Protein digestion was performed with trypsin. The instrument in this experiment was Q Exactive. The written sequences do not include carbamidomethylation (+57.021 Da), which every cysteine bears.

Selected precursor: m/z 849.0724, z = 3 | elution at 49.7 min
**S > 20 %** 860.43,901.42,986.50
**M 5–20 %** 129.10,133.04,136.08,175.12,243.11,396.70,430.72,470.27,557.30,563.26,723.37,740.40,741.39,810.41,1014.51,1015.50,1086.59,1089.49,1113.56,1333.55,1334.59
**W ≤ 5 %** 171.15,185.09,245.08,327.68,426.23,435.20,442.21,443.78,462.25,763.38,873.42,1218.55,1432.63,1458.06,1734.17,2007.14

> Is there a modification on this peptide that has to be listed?
No modification to report.

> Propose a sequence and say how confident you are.
RLAESPSCIVVDENDPSLQMER - 0.99

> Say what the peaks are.
133.04 = imm. C(cam) | 175.12 = y1 | 185.09 = int(SP) | 245.08 = int(DE) | 327.68 = b6^2 | 426.23 = int(PSLQ) | 430.72 = y7^2 | 435.20 = y3 | 442.21 = b8-H2O^2 | 470.27 = b4 | 557.30 = b5 | 563.26 = y4 | 723.37 = b7-H2O | 741.39 = b7 | 763.38 = y6 | 860.43 = y7 | 873.42 = a8 | 901.42 = b8 | 986.50 = a9 | 1014.51 = b9 | 1089.49 = y9 | 1113.56 = b10 | 1218.55 = y10 | 1333.55 = y11 | 1432.63 = y12

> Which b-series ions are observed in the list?
b4, b5, b6, b7, b8, b9 and b10.

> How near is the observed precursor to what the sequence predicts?
Against the calculated m/z of 849.0722, the error is +0.2 ppm.

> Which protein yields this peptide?
Chaperone protein HtpG (htpG, A0AAE6M825, Treponema phagedenis), residues 544 to 565.

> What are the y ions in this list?
y1, y3, y4, y6, y7, y9, y10, y11 and y12.